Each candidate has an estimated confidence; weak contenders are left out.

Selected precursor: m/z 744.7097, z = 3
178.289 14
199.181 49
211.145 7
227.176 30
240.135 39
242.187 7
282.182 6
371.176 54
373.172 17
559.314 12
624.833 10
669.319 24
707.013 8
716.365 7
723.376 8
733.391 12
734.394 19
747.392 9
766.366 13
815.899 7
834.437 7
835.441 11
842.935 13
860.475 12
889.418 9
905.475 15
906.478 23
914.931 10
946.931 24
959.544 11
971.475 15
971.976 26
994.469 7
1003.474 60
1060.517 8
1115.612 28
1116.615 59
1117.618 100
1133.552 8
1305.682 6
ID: IILDM[Oxidation]VFNHTSTQHAWFR
Reliability: 0.90
Modifications: oxidation on M5 | Elemental formula: C102H150N28O27S | Calculated monoisotopic mass: 2231.0946 Da | Precursor error: +5.7 ppm | Intensity explained: 38% | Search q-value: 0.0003 | Protein: Trehalose-6-phosphate hydrolase (treC, P28904) | Protein's organism: Escherichia coli | Neutral mass: 2231.107 Da | Order not shown by the fragments: F7-H9, T10-Q13, H14-R18
Fragment matches: 199.18 a2, 227.18 b2, 669.32 y16+++, 707.01 y17+++, 716.37 y5, 723.38 precursor-CH4SO+++, 766.37 y12++, 815.90 y13++, 889.42 y14++, 914.93 y15-CH4SO++, 946.93 y15++, 971.48 y16-CH4SO++, 971.98 y16-CH4SO++ isotope, 994.47 y16-H2O++, 1003.47 y16++, 1133.55 y9

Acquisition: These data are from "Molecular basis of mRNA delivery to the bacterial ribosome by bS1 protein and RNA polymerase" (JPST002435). The sample analysed here came from Escherichia coli. The sample: fraction: peptide SEC fraction 10. The protein sample was treated with trypsin for digestion. The spectra come from Orbitrap Fusion Lumos, and fragmentation was by HCD.